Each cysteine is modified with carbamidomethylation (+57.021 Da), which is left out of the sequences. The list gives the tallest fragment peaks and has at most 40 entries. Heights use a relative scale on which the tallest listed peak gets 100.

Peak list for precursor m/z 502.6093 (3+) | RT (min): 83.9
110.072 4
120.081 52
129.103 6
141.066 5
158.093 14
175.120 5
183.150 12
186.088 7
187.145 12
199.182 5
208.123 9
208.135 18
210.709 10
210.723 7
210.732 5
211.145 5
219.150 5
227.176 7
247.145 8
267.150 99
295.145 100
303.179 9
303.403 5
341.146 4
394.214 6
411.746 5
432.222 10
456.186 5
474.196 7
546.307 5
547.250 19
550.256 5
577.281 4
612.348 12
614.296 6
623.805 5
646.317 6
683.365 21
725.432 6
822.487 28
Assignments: 612.35: y_6, 725.43: y_7 +L, 822.49: y_8 +P, 411.75: y_8++, 186.09: b_2 +NA, 474.20: b_5 +SNS, 129.10: y_1-H2O, 456.19: b_5-H2O, 158.09: a_2, 110.07: Imm-H
Candidate: NASNSPIPLGSLAHK, probability 90%
Mods: none
Molecular formula: C65H108N20O21
Mass error: +4.2 ppm
Cleavages seen: 5 of 14
Neutral mass: 1504.806 Da
Specificity: one end was not made by the enzyme

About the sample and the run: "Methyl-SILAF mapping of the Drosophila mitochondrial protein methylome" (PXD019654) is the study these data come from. Sample organism: Drosophila melanogaster. The peptides result from digestion with trypsin. Ion dissociation was performed by HCD.